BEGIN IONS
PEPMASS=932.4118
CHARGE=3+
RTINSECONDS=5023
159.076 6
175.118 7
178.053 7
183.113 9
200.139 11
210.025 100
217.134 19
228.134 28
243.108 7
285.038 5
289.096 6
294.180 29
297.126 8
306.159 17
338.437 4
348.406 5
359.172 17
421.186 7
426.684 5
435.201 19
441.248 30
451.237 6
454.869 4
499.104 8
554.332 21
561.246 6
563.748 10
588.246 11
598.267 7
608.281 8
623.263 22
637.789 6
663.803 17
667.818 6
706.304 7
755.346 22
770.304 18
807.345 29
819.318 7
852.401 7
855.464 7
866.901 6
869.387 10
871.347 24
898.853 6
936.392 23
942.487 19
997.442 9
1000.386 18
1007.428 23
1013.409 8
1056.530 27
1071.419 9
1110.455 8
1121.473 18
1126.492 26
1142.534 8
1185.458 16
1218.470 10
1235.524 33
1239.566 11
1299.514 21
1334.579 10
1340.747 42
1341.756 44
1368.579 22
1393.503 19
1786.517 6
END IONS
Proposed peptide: LNNHEFNQELSAVNNAETM[+15.9949]GMEMR - confident, 98%
Theoretical neutral mass: 2794.2109 Da; Mass error: +1.0 ppm; Cleavages seen: 18 of 23; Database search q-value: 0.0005; Precursor neutral mass: 2794.214 Da; Residues whose order the peaks leave open: L1-N2, N3-E5, A12-V13, G20-M21
Interpreted peaks:
175.118,y1
200.139,a2
228.134,b2
306.159,y2
426.684,b7-NH3²⁺
435.201,y3
563.748,b9²⁺
608.281,b5
623.263,y5
663.803,b11²⁺
706.304,y6-CH4SO
755.346,b6
770.304,y6
807.345,y7-CH4SO
869.387,b7
871.347,y7
936.392,y8-CH4SO
997.442,b8
1000.386,y8
1007.428,y9-CH4SO
1071.419,y9
1121.473,y10-CH4SO
1126.492,b9
1185.458,y10
1239.566,b10
1299.514,y11
1334.579,y12-CH4SO

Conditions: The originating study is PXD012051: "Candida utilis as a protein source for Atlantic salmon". Sample from Salmo salar. Sample details: material: blood plasma. The protein sample was treated with trypsin for digestion. The instrument used was Q Exactive.